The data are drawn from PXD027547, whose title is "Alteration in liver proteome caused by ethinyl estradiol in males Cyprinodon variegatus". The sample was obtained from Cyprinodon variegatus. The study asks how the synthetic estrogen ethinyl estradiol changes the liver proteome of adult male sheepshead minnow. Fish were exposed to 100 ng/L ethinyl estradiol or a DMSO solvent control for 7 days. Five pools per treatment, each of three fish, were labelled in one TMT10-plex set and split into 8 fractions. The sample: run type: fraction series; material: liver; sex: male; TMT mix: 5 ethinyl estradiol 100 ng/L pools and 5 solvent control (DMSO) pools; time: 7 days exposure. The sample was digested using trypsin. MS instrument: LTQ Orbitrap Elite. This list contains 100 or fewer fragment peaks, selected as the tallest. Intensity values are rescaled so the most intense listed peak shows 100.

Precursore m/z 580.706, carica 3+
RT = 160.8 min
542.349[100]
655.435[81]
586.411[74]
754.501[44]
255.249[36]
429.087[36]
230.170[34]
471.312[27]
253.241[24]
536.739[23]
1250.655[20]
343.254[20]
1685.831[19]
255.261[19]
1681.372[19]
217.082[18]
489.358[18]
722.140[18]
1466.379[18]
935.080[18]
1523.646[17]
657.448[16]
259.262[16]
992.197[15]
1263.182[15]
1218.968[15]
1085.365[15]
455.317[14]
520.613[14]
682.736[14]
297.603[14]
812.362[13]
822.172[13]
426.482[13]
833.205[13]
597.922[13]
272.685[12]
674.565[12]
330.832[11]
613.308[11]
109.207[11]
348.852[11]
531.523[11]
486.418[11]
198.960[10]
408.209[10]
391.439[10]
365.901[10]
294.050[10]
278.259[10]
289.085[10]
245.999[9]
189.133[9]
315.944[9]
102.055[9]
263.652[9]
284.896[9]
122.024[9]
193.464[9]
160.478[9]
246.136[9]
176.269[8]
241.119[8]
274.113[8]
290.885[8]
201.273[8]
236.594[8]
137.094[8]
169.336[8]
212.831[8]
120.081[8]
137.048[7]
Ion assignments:
489.358: y2
586.411: y3
657.448: y4
343.254: b1
471.312: b2
542.349: b3
655.435: b4
754.501: b5
102.055: E immonium
230.170: whole tag
Peptide call: [TMT6plex]-LQALVLSEAPK[TMT6plex]L
Estimated probability: 0.99
Lower-ranked matches: -
Molecular formula: C75[13C]8H144N16[15N]2O21; Protein match: 2-oxo-4-hydroxy-4-carboxy-5-ureidoimidazoline decarboxylase (A0A3Q2CLX0); Position in protein: 162-173; Precursor neutral mass: 1739.096 Da